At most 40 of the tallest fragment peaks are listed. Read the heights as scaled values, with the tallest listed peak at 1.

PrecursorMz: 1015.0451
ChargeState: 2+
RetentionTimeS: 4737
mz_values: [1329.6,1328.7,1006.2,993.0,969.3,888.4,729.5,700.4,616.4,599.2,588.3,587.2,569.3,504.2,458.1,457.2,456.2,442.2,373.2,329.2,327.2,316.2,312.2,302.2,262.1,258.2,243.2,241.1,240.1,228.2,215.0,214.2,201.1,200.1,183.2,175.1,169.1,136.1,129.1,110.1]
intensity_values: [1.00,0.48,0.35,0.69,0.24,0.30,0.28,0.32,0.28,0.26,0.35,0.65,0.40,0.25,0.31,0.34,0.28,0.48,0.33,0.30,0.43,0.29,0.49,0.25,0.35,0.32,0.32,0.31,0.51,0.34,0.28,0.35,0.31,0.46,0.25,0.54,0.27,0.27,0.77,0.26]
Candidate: TRDNEIVAK[Carbamidomethyl]LFNELGPR - moderate
Fragment ions:
* 175.1 = y1
* 329.2 = y3
* 442.2 = y4
* 258.2 = b2
* 373.2 = b3
* 616.4 = b5
* 729.5 = b6
* 240.1 = b2-H2O
* 599.2 = b5-NH3
* 1006.2 = parent-H2O²⁺

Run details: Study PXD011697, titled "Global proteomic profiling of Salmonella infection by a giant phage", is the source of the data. The sample originates from Salmonella phage SPN3US. Protease: trypsin. The measurements were made on Orbitrap Fusion Lumos. Fragment m/z values are accurate only to about 0.5.